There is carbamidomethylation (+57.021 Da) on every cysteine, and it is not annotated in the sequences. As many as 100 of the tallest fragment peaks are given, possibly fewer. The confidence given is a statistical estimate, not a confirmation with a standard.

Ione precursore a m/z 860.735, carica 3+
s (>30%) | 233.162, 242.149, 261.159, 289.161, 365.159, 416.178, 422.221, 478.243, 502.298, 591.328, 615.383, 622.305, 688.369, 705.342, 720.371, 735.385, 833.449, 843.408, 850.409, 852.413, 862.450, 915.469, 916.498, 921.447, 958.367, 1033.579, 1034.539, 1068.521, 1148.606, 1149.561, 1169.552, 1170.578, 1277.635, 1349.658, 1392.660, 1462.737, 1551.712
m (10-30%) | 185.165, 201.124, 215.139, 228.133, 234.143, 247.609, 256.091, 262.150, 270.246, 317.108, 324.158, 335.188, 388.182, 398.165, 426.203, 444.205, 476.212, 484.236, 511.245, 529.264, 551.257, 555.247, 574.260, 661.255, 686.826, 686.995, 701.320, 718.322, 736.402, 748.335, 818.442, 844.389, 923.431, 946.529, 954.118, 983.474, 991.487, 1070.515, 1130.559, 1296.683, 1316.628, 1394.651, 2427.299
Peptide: N[Deamidated]GSGVIFGQTSNTFTFADLAESTSK, 0.95
PTMs: deamidation on N1
Calculated monoisotopic mass: 2579.2027 Da
Matched intensity: 22%
Bonds covered: 14 of 24
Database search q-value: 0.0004
Observed mass: 2579.183 Da
Residues the ladder does not order: N1-G4, F7-T13, S24-K25
Interpreted peaks: y2 at 234.143, b4 at 317.108, y3 at 335.188, a5 at 388.182, b5-18 at 398.165, b5 at 416.178, y4 at 422.221, b6-18 at 511.245, b6 at 529.264, y5 at 551.257, y6 at 622.305, y7 at 735.385, b9-18 at 843.408, b9-17 at 844.389, y8 at 850.409, y9 at 921.447, y10 at 1068.521, y11 at 1169.552, y12 at 1316.628

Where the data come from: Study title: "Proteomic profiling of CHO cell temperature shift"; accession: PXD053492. The specimen is from Cricetulus griseus. Digestion: trypsin. The measurements used Orbitrap Eclipse as the mass spectrometer and HCD for fragmentation.